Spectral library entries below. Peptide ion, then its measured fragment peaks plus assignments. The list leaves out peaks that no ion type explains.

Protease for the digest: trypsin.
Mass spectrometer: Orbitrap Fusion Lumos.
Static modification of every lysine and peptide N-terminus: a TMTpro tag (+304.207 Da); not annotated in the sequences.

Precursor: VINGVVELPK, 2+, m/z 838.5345
-----
(305.214, 20) whole tag
(376.287, 21) a1
(404.282, 51) b1
(451.319, 12) y1
(517.365, 24) b2
(548.372, 100) y2
(631.410, 14) b3
(661.455, 17) y3
(688.430, 17) b4
(759.505, 9) a5
(787.498, 26) b5
(790.498, 10) y4
(886.566, 13) b6
(889.565, 13) y5
(1015.609, 25) b7
(1016.611, 29) b7 isotope
(1045.661, 4) y7
(1128.691, 15) b8
-----
Estimated probability: 99%